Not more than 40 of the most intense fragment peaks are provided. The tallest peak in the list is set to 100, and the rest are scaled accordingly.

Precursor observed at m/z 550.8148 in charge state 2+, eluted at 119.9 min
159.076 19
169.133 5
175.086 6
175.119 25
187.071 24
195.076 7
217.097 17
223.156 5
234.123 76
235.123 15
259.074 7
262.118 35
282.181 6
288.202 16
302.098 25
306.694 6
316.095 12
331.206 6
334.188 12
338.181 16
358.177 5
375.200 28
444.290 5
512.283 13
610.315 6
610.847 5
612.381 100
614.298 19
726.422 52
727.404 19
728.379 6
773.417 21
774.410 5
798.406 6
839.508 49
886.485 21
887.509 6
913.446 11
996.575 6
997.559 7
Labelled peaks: y1 175.119; a2 234.123; b2 262.118; int(PAL) 282.181; y6^2 306.694; y3 331.206; b3-NH3 358.177; b3 375.200; y4 444.290; y6 612.381; y7 726.422; y8 839.508
Best hit: NFLNPALVGR, probability 99%
Precursor error: +1.1 ppm
Share of listed intensity explained: 54%
Protein: Na(+)-translocating NADH-quinone reductase subunit B (nqrB, Q9HZK7)
Precursor neutral mass: 1099.615 Da
Order taken from the database: N1-F2, P5-A6, V8-G9

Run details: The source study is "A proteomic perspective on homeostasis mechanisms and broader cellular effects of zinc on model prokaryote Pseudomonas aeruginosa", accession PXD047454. organism=Pseudomonas aeruginosa PAO1. Recorded for this sample: material: cells; medium: M9 minimal medium; time: 16 h (mid-log phase). Protease: trypsin. Source instrument: Q Exactive.